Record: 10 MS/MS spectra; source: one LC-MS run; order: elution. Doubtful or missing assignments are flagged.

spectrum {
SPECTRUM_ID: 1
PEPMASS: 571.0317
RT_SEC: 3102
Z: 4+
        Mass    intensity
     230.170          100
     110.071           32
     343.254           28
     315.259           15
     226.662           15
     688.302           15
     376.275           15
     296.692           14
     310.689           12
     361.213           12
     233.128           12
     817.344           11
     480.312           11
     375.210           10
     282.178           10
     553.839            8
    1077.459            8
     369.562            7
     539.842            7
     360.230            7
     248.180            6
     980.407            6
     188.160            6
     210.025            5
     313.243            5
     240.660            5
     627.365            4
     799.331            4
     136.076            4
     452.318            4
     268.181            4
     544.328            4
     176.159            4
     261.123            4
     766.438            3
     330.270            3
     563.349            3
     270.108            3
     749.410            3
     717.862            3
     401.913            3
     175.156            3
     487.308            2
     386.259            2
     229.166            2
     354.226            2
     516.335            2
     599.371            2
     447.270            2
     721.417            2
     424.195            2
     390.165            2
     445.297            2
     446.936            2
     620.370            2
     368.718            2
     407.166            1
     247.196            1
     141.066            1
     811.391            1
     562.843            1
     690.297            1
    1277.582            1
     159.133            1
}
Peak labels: tag ion at 230.170 | imm H at 110.071 | b1 at 343.254 | a1 at 315.259 | y1 at 376.275 | b4-H3PO4++ at 310.689 | int PY-CO at 233.128 | y4 at 817.344 | b2 at 480.312 | b5-H3PO4++ at 375.210 | b3-H3PO4++ at 282.178 | b6-H3PO4++ at 553.839 | y6 at 1077.459 | y5 at 980.407 | b2++ at 240.660 | y4-H2O at 799.331 | imm Y at 136.076 | a2 at 452.318 | int GEK[TMT6plex] at 544.328 | int PY at 261.123 | b3-H3PO4 at 563.349 | b5-H3PO4 at 749.410 | y7++ at 717.862 | int EK[TMT6plex] at 487.308 | b5++ at 424.195 | b4-H3PO4 at 620.370
Call: [TMT6plex]-IHT[Phospho]GEK[TMT6plex]PYS[Phospho]C[Carbamidomethyl]NK[TMT6plex]
How sure: 75%
Not ruled out: [TMT6plex]-IHT[Phospho]GEK[TMT6plex]PY[Phospho]SC[Carbamidomethyl]NK[TMT6plex] 25%
Protein match: Zinc finger protein 528 (ZNF528, Q3MIS6)

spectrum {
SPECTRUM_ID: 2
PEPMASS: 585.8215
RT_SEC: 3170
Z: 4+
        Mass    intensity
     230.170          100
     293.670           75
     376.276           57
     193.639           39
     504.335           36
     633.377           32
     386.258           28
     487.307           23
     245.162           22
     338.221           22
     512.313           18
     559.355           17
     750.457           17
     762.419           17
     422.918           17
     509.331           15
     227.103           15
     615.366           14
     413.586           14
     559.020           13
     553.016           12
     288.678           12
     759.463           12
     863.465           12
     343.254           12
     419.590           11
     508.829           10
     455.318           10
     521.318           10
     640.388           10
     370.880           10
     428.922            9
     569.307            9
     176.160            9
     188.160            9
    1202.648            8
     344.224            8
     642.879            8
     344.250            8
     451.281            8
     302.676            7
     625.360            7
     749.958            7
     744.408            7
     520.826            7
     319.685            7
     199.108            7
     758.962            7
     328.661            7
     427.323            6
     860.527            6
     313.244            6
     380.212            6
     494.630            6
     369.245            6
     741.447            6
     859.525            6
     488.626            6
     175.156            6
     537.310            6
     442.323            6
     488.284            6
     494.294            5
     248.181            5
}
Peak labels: tag ion at 230.170 | b3-H3PO4++ at 293.670 | y1 at 376.276 | b1++ at 193.639 | y2 at 504.335 | y3 at 633.377 | y2-NH3 at 487.307 | y4 at 762.419 | y3-H2O at 615.366 | y5 at 863.465 | y8 at 1202.648 | y4-H2O at 744.408 | b5-H3PO4++ at 520.826 | b5+++ at 380.212
Call: [TMT6plex]-RMS[Phospho]PK[TMT6plex]PELTEEQK[TMT6plex]
How sure: 99%
Not ruled out: nothing close
PTMs: a TMT 6/10/11-plex tag on the N-terminus, phosphorylation on S3, a TMT 6/10/11-plex tag on K5 and a TMT 6/10/11-plex tag on K13
Protein match: Centrin-2 (CETN2, P41208)

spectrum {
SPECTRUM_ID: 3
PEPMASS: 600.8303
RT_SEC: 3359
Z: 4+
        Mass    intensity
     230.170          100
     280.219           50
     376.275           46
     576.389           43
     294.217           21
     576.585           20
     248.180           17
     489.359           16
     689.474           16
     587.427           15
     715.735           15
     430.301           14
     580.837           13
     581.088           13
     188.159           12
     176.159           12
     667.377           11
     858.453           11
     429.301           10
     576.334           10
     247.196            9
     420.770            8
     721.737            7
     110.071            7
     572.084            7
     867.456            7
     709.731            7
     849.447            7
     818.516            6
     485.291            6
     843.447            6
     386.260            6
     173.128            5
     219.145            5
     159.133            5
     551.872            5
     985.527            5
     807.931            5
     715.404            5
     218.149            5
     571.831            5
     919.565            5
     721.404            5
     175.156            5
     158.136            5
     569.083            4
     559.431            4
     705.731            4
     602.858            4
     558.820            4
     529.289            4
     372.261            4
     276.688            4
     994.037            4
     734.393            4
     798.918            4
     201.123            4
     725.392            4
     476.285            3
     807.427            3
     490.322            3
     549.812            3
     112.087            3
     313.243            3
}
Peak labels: tag ion at 230.170 | y1 at 376.275 | y3 at 576.389 | b1++ at 294.217 | prec-H3PO4++++ iso1 at 576.585 | y2 at 489.359 | y4 at 689.474 | b1 at 587.427 | y9++ at 667.377 | y13-H3PO4++ at 858.453 | prec-H3PO4++++ at 576.334 | b4-H3PO4++ at 420.770 | y5 at 818.516 | b5-H3PO4++ at 485.291 | b3++ at 386.260 | b10-H3PO4++ iso1 at 807.931 | y6 at 919.565 | a1 at 559.431 | y8++ at 602.858 | b10-H3PO4++ at 807.427 | b6-H3PO4++ at 549.812 | imm R-NH3 at 112.087
Call: [TMT6plex]-K[TMT6plex]PSS[Phospho]EERETEISLK[TMT6plex]
How sure: 85%
Not ruled out: [TMT6plex]-K[TMT6plex]PS[Phospho]SEERETEISLK[TMT6plex] 10%
PTMs: a TMT 6/10/11-plex tag on the N-terminus, a TMT 6/10/11-plex tag on K1, phosphorylation on S4 and a TMT 6/10/11-plex tag on K14
Protein match: PC4 and SFRS1-interacting protein (PSIP1, O75475)

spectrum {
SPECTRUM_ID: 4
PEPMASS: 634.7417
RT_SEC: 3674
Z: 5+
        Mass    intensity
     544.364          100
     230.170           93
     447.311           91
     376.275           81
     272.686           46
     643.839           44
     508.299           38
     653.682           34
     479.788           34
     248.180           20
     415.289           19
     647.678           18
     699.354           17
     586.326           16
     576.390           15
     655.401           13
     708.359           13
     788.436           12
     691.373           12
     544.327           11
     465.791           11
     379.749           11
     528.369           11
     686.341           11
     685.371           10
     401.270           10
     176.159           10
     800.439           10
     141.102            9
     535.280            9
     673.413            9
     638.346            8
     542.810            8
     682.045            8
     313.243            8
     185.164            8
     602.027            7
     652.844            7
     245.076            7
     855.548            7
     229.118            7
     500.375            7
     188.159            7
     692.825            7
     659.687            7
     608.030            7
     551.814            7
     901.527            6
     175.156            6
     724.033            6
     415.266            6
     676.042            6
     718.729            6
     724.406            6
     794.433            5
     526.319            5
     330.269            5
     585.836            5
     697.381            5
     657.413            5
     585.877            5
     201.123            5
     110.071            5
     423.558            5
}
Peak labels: y3 at 544.364 | tag ion at 230.170 | y2 at 447.311 | y1 at 376.275 | y3++ at 272.686 | b9-H3PO4++ at 643.839 | b6++ at 508.299 | b5++ at 479.788 | b8-H3PO4++ at 586.326 | y4-H2O at 655.401 | b10-H3PO4++ at 708.359 | y5 at 788.436 | int EGK[TMT6plex] at 544.327 | b3++ at 379.749 | int GK[TMT6plex]L at 528.369 | b13+++ at 686.341 | b7-H2O++ at 542.810 | int DE at 245.076 | int ID at 229.118 | b9++ at 692.825 | b7++ at 551.814 | b14+++ at 724.033 | b4++ at 415.266 | int EGK[TMT6plex]-H2O at 526.319 | int EGK[TMT6plex]L at 657.413 | int ID-CO at 201.123
Call: [TMT6plex]-K[TMT6plex]GNAEGSS[Phospho]DEEGK[TMT6plex]LVIDEPAK[TMT6plex]
How sure: 60%
Not ruled out: [TMT6plex]-K[TMT6plex]GNAEGS[Phospho]SDEEGK[TMT6plex]LVIDEPAK[TMT6plex] 35%
Protein match: Hepatoma-derived growth factor (HDGF, P51858)

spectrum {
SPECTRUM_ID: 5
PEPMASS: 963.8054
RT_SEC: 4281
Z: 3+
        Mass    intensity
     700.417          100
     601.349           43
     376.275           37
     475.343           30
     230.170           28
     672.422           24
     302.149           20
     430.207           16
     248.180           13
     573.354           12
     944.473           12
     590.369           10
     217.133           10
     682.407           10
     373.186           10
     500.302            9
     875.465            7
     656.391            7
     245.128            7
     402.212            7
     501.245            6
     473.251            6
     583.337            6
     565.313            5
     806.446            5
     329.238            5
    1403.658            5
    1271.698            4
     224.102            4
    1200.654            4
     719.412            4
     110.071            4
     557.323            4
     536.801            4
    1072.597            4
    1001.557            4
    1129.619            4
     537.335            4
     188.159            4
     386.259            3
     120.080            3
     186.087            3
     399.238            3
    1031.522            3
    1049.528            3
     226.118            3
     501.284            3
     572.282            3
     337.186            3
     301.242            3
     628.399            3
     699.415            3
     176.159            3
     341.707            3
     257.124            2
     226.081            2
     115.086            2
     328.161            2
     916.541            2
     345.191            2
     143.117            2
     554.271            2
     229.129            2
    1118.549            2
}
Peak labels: b5 at 700.417 | b4 at 601.349 | y1 at 376.275 | y2 at 475.343 | tag ion at 230.170 | a5 at 672.422 | int PFG at 302.149 | int PFGAG at 430.207 | a4 at 573.354 | y3 at 590.369 | int PF-CO at 217.133 | b5-H2O at 682.407 | int PFGA at 373.186 | b3 at 500.302 | y6-H3PO4 at 875.465 | int PF at 245.128 | int PFGAGA at 501.245 | b4-H2O at 583.337 | y5 at 806.446 | b1 at 329.238 | b12 at 1271.698 | b11 at 1200.654 | y4 at 719.412 | b9 at 1072.597 | b8 at 1001.557 | b10 at 1129.619 | b2 at 386.259 | imm F at 120.080 | int GAG at 186.087 | y8-H3PO4 at 1049.528 | a1 at 301.242 | int GAGA at 257.124
Call: [TMT6plex]-VGNTVPFGAGAAVGGGGGSSSS[Phospho]SEDVK[TMT6plex]
How sure: 65%
Not ruled out: [TMT6plex]-VGNTVPFGAGAAVGGGGGSS[Phospho]SSSEDVK[TMT6plex] 15%; [TMT6plex]-VGNTVPFGAGAAVGGGGGSSS[Phospho]SSEDVK[TMT6plex] 10%; [TMT6plex]-VGNTVPFGAGAAVGGGGGS[Phospho]SSSSEDVK[TMT6plex] 5%
Protein match: Insulin receptor substrate 1 (IRS1, P35568)

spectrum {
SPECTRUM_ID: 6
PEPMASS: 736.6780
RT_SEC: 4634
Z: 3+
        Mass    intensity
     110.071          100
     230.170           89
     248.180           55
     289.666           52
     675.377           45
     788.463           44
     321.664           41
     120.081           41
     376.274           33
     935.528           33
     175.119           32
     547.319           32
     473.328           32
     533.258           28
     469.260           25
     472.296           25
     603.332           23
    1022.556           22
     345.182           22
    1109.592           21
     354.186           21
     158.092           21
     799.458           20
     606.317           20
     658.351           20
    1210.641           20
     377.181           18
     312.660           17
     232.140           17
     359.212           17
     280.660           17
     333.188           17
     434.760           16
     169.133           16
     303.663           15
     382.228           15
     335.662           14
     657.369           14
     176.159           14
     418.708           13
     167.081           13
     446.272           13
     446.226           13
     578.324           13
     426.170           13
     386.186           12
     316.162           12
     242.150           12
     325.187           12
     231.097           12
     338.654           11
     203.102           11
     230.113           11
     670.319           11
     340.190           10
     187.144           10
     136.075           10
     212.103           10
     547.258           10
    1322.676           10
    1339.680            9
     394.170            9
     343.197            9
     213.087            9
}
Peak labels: imm H at 110.071 | tag ion at 230.170 | y6 at 675.377 | y7 at 788.463 | imm F at 120.081 | y8 at 935.528 | y1 at 175.119 | y5 at 547.319 | b3-H3PO4 at 533.258 | y9 at 1022.556 | y10 at 1109.592 | y1-NH3 at 158.092 | y6-NH3 at 658.351 | y11 at 1210.641 | y2 at 232.140 | y3 at 333.188 | b4-H3PO4++ at 335.662 | y6-H2O at 657.369 | y4 at 446.272 | b2-H3PO4 at 446.226 | b5-H2O++ at 426.170 | b5-H3PO4++ at 386.186 | y3-NH3 at 316.162 | int LQ at 242.150 | int LQT-H2O at 325.187 | int TE at 231.097 | int TE-CO at 203.102 | int QT at 230.113 | b4-H3PO4 at 670.319 | int QT-H2O at 212.103 | y12 at 1339.680 | int LQT at 343.197 | int TE-H2O at 213.087
Call: [TMT6plex]-M[Oxidation]S[Phospho]SHTETSSFLQTLTGR
How sure: 70%
Not ruled out: [TMT6plex]-M[Oxidation]SS[Phospho]HTETSSFLQTLTGR 30%
Protein match: Dedicator of cytokinesis protein 7 (DOCK7, Q96N67)

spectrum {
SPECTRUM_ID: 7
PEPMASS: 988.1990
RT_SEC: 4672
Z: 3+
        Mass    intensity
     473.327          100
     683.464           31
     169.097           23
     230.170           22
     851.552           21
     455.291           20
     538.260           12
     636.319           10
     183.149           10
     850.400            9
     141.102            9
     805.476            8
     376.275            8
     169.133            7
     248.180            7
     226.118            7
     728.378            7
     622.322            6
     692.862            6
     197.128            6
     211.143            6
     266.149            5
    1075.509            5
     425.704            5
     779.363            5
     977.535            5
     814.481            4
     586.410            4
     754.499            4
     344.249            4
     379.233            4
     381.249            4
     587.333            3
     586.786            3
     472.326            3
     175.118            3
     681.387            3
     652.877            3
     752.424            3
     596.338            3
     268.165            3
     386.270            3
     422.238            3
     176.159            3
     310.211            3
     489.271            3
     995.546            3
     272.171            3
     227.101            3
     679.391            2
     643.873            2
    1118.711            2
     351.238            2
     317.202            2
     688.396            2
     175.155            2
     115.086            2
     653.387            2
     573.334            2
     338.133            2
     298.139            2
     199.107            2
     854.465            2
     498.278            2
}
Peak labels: y2 at 473.327 | y4 at 683.464 | int AP at 169.097 | tag ion at 230.170 | y6 at 851.552 | b2-H3PO4 at 455.291 | b7++ at 538.260 | b9++ at 636.319 | int PL-CO at 183.149 | b5 at 850.400 | int AP-CO at 141.102 | y1 at 376.275 | int PV-CO at 169.133 | int PQ at 226.118 | b11++ at 728.378 | a3 at 622.322 | b10++ at 692.862 | int PV at 197.128 | int PL at 211.143 | int PAP at 266.149 | b7 at 1075.509 | b5++ at 425.704 | b4 at 779.363 | b7-H3PO4 at 977.535 | y3 at 586.410 | y5 at 754.499 | int PAPL at 379.233 | int PVIA at 381.249 | b9-H3PO4++ at 587.333 | b8++ at 586.786 | b4-H3PO4 at 681.387 | b5-H3PO4 at 752.424 | int PAV at 268.165 | b1 at 386.270 | int PQPV at 422.238 | int PVI at 310.211 | b7-H3PO4++ at 489.271 | int PE at 227.101 | b11-H3PO4++ at 679.391 | b10-H3PO4++ at 643.873 | y9 at 1118.711 | int PEA at 298.139 | int PE-CO at 199.107
Call: [TMT6plex]-RS[Phospho]PEAPQPVIAMEEPAVPAPLPK[TMT6plex]
How sure: 99%
Not ruled out: nothing close
PTMs: a TMT 6/10/11-plex tag on the N-terminus, phosphorylation on S2 and a TMT 6/10/11-plex tag on K23
Protein match: Hematopoietic lineage cell-specific protein (HCLS1, P14317)

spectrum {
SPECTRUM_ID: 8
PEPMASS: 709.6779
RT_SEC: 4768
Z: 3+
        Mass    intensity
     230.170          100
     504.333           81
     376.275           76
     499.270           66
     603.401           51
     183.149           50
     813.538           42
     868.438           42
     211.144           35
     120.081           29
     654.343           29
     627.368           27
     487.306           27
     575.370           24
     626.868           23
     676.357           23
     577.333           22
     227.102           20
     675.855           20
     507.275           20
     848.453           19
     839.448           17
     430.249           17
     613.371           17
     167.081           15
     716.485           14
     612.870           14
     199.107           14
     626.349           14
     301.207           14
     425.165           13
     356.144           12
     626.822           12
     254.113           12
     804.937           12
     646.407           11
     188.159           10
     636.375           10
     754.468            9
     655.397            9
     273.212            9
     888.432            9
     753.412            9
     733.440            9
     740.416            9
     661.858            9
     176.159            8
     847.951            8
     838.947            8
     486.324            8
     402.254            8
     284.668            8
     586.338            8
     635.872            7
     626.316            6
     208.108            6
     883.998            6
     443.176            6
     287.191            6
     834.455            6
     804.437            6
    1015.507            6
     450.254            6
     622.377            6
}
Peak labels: tag ion at 230.170 | y2 at 504.333 | y1 at 376.275 | b6 at 868.438 | imm F at 120.081 | b4 at 654.343 | y2-NH3 at 487.306 | y3 at 575.370 | b3 at 507.275 | a4 at 626.349 | y4 at 646.407 | b5 at 753.412 | y5 at 733.440 | y2-H2O at 486.324 | b1 at 287.191 | b7 at 1015.507 | b2 at 450.254
Call: [TMT6plex]-GYGFVDFDS[Phospho]PSAAQK[TMT6plex]
How sure: 98%
Not ruled out: nothing close
PTMs: a TMT 6/10/11-plex tag on the N-terminus, phosphorylation on S9 and a TMT 6/10/11-plex tag on K15
Protein match: RNA-binding motif, single-stranded-interacting protein 2 (RBMS2, Q15434)

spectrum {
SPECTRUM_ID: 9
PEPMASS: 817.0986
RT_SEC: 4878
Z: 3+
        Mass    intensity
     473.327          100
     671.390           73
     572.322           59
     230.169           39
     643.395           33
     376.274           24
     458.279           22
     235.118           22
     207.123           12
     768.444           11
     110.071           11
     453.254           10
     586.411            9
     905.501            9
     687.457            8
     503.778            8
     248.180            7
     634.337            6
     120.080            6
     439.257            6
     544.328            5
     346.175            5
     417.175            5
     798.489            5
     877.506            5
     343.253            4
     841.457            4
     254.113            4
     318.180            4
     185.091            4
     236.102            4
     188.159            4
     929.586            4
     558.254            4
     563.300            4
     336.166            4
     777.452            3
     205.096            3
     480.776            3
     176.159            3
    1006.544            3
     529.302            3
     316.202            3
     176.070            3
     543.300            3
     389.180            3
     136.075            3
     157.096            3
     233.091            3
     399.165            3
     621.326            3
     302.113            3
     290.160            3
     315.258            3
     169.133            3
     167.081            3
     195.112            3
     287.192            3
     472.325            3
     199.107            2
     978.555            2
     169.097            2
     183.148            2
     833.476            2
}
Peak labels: y2 at 473.327 | b4 at 671.390 | b3 at 572.322 | tag ion at 230.169 | a4 at 643.395 | y1 at 376.274 | b2 at 458.279 | int PH at 235.118 | int PH-CO at 207.123 | b5 at 768.444 | imm H at 110.071 | b6++ at 453.254 | y3 at 586.411 | b6 at 905.501 | y4 at 687.457 | b7++ at 503.778 | a3 at 544.328 | y5-H2O at 798.489 | a6 at 877.506 | b1 at 343.253 | int PS at 185.091 | y6 at 929.586 | int PHT at 336.166 | b7 at 1006.544 | b8-H2O++ at 543.300 | imm Y at 136.075 | int PS-CO at 157.096 | y8-H2O++ at 621.326 | a1 at 315.258 | int PS-H2O at 167.081 | int TP at 199.107 | a7 at 978.555
Call: [TMT6plex]-LDNVPHTPSSY[Phospho]IETLPK[TMT6plex]
How sure: 55%
Not ruled out: [TMT6plex]-LDNVPHTPSS[Phospho]YIETLPK[TMT6plex] 20%; [TMT6plex]-LDNVPHTPS[Phospho]SYIETLPK[TMT6plex] 20%; [TMT6plex]-LDNVPHT[Phospho]PSSYIETLPK[TMT6plex] 5%
Protein match: Nucleosome assembly protein 1-like 4 (NAP1L4, Q99733)

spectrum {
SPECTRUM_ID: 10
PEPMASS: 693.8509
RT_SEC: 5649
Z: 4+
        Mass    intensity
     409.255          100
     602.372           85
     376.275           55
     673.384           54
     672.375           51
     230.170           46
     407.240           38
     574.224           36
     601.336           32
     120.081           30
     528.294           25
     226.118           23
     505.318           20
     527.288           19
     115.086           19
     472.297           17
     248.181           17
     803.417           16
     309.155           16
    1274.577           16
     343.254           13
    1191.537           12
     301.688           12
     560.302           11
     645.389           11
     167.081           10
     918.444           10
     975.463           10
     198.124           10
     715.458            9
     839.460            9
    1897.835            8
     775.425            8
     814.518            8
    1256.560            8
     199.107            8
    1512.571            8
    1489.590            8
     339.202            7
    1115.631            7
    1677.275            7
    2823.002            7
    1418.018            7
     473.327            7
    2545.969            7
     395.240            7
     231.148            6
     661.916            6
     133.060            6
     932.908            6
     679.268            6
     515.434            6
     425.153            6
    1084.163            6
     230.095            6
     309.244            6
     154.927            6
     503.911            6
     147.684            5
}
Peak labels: y3 at 602.372 | y1 at 376.275 | b4 at 672.375 | tag ion at 230.170 | b3 at 601.336 | imm F at 120.081 | y2 at 505.318 | b2 at 472.297 | b5 at 803.417 | b10-H3PO4 at 1274.577 | b1 at 343.254 | b9 at 1191.537 | y3++ at 301.688 | b6 at 918.444 | b7 at 975.463 | y4 at 715.458 | a5 at 775.425 | y5 at 814.518 | int PQL at 339.202
Call: [TMT6plex]-IEEAMDGSET[Phospho]PQLFTVLPEK[TMT6plex]
How sure: 75%
Not ruled out: [TMT6plex]-IEEAMDGSETPQLFT[Phospho]VLPEK[TMT6plex] 20%
Protein match: Splicing factor 3B subunit 2 (SF3B2, Q13435)

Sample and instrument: The sample is from Homo sapiens. Sample conditions: strain: KKU-213; material: biliary tract cancer cells; extract: IMAC phosphopeptide enrichment. The peptides come from proteins digested with trypsin. Data were collected on Q Exactive.